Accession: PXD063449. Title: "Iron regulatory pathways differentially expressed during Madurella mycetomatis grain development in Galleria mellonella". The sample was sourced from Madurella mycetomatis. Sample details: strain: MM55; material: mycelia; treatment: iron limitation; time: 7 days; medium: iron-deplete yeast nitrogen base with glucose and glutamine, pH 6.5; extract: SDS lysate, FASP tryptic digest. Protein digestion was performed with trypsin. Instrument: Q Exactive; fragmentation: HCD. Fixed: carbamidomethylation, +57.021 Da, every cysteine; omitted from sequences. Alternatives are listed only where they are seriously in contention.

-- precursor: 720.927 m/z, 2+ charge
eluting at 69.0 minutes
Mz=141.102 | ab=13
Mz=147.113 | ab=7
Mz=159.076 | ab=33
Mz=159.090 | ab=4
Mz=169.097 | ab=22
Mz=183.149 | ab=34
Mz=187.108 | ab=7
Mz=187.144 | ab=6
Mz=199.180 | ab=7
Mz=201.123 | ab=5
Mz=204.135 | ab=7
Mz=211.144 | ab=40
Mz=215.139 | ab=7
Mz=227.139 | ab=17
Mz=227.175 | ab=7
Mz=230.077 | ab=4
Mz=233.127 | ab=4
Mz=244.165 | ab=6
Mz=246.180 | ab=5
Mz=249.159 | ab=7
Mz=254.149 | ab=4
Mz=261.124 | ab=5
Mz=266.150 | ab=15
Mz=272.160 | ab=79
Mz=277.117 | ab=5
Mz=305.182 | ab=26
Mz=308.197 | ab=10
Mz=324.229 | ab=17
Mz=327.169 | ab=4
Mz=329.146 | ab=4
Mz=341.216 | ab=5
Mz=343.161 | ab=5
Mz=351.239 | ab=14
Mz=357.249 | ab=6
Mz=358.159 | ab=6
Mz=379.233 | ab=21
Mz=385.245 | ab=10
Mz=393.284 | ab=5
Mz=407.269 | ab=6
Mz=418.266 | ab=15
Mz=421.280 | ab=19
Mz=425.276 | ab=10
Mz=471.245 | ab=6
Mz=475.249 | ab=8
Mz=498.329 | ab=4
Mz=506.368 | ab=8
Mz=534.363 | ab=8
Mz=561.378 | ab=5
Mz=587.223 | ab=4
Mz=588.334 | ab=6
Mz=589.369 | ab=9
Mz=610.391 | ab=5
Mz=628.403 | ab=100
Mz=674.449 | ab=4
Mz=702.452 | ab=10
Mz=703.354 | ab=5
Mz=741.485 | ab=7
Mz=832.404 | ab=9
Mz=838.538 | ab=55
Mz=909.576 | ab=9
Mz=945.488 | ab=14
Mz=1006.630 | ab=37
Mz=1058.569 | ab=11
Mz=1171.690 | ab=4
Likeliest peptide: TGLYPAPLPLITGK
How sure: 99%
Monoisotopic mass: 1439.8388 Da; Bonds covered: 11 of 13; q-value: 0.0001
Matched peaks:
147.113 → y1+
204.135 → y2+
305.182 → y3+
418.266 → y4+
628.403 → y6+
741.485 → y7+
838.538 → y8+
909.576 → y9+
1006.630 → y10+
159.076 → b2+
272.160 → b3+
187.108 → y2-NH3+
610.391 → y6-H2O+
254.149 → b3-H2O+
244.165 → a3+
141.102 → int. PA-CO
169.097 → int. PA
183.149 → int. PL-CO
187.144 → int. IT-CO
199.180 → int. LI-CO
211.144 → int. PL
215.139 → int. IT
227.175 → int. LI
233.127 → int. YP-CO
261.124 → int. YP
266.150 → int. PAP
308.197 → int. PLP
324.229 → int. LPL
379.233 → int. PAPL
385.245 → int. LITG
421.280 → int. PLPL
425.276 → int. PLIT
534.363 → int. PLPLI
589.369 → int. PAPLPL